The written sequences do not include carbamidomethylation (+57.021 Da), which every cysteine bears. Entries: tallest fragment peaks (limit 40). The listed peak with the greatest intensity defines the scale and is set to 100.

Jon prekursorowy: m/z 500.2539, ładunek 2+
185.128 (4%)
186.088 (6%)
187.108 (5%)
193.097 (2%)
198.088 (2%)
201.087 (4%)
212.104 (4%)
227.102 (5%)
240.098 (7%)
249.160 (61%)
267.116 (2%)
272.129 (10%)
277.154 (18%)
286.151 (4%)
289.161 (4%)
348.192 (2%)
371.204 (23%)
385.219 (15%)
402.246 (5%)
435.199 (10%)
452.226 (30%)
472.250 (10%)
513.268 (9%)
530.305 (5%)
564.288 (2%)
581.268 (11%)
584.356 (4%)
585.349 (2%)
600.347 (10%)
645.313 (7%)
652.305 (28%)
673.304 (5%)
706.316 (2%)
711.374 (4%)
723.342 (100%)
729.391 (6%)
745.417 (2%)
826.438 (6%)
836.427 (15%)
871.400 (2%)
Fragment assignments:
| m/z | ion |
|---|---|
| 289.161 | y3 |
| 452.226 | y4 |
| 581.268 | y5 |
| 652.305 | y6 |
| 723.342 | y7 |
| 836.427 | y8 |
| 277.154 | b2 |
| 348.192 | b3 |
| 435.199 | y4-NH3 |
| 706.316 | y7-NH3 |
| 249.160 | a2 |
| 185.128 | int LA |
| 201.087 | int AE |
First choice: YLAAEYGGR (high)
PTMs: none | Molecular formula: C45H66N12O14 | Theoretical neutral mass: 998.4821 Da | Precursor error: +11.1 ppm | Intensity explained: 64% | Backbone bonds with an ion: 6 of 8 | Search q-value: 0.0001 | Source protein: Calpain-like cysteine peptidase (LMXM_27_0510, E9AYV2) | Species: Leishmania mexicana | Residues the ladder does not order: G7-R9

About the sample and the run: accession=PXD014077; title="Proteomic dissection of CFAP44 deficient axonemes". Sample origin: Leishmania mexicana MHOM/GT/2001/U1103. Sample conditions: strain: MHOM/GT/2001/U1103 Cas9 T7; material: flagellar skeletons (axonemes) of promastigotes; genotype: parental (Cas9 T7); extract: detergent- and salt-insoluble flagellar skeleton fraction. Enzyme used for proteolysis: trypsin. Acquired on Q Exactive with HCD.